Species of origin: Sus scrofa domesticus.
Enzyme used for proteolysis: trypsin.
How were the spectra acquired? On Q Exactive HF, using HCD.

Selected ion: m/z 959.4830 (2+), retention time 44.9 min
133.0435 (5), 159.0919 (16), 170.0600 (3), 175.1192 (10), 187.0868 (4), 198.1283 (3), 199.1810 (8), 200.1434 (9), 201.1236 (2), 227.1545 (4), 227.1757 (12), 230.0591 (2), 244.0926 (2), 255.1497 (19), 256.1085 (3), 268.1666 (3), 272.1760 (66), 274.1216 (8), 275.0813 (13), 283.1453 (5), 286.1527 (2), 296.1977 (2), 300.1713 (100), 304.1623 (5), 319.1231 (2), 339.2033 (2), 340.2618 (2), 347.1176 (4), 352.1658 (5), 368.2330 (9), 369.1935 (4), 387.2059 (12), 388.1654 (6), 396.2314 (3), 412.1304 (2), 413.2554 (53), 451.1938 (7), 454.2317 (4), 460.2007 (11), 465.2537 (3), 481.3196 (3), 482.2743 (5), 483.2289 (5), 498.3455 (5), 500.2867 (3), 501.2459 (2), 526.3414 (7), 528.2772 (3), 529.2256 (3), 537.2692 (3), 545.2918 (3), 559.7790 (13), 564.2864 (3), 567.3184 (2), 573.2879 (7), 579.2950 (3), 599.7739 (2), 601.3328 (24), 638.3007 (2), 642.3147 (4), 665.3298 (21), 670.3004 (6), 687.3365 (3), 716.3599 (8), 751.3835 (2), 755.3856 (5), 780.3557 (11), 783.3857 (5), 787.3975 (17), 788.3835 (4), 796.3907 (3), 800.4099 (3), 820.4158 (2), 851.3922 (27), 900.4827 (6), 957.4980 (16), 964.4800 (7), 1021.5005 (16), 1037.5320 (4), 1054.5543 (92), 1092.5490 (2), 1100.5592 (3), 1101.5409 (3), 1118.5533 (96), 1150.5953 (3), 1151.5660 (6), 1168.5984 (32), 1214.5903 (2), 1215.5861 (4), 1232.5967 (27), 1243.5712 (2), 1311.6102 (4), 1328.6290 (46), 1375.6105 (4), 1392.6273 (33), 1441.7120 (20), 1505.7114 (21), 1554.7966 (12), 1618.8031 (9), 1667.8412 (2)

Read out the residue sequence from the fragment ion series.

The precursor ion at m/z 959.4830 carries charge 2+, so its neutral mass is 1916.951 Da.

Stepping through the y ions from the C-terminus, beginning from water plus a proton (19.018):
y1 175.1192: +156.1014 = R
y2 304.1623: +129.0431 = E
y3 451.1938: +147.0315 = M(+15.99)
y4 564.2864: +113.0926 = L/I
y5 665.3298: +101.0434 = T
y6 780.3557: +115.0259 = D
y7 851.3922: +71.0365 = A
y8 964.4800: +113.0878 = L/I
y9 1021.5005: +57.0205 = G
y10 1118.5533: +97.0528 = P
y11 1232.5967: +114.0434 = N
y12 1392.6273: +160.0306 = C(+57.02)
y13 1505.7114: +113.0841 = L/I
y14 1618.8031: +113.0917 = L/I
MH+ - last y ion: 299.16 = a gap (could be L/I + W, in either order)

b series read N-terminus first; origin at a proton (1.007):
b2 300.1713: +299.1640 = a gap (could be L/I + W, in either order)
b3 413.2554: +113.0841 = L/I
b4 526.3414: +113.0860 = L/I
b6 800.4099: +274.0685 = a gap (could be C(+57.02) + N, in either order)

Together the steps give [gap 299.1640]LLC(cam)NPGLADTLM(ox)ER, with each open stretch written as its mass. L = Leu or Ile.

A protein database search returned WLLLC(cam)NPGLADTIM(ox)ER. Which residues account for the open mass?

The gap of 299.1640 is WL, calculated 299.163.
The peptide's calculated mass is 1916.949 Da.

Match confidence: 99%
Fragment assignments:
133.0435	imm. C(cam)
159.0919	imm. W
175.1192	y1
199.1810	internal LL-CO
227.1757	internal LL
268.1666	internal PGL
272.1760	a2
274.1216	internal LC(cam)
275.0813	internal C(cam)N
286.1527	y2-H2O
300.1713	b2
304.1623	y2
339.2033	internal PGLA
340.2618	internal LLL
387.2059	internal LLC(cam)
388.1654	internal LC(cam)N
413.2554	b3
451.1938	y3
454.2317	internal PGLAD
498.3455	a4
500.2867	y4-CH4SO
526.3414	b4
559.7790	y10++
564.2864	y4
601.3328	y5-CH4SO
665.3298	y5
716.3599	y6-CH4SO
780.3557	y6
783.3857	b6-NH3
787.3975	y7-CH4SO
800.4099	b6
851.3922	y7
900.4827	y8-CH4SO
957.4980	y9-CH4SO
964.4800	y8
1021.5005	y9
1054.5543	y10-CH4SO
1118.5533	y10
1168.5984	y11-CH4SO
1214.5903	y11-H2O
1232.5967	y11
1328.6290	y12-CH4SO
1375.6105	y12-NH3
1392.6273	y12
1441.7120	y13-CH4SO
1505.7114	y13
1554.7966	y14-CH4SO
1618.8031	y14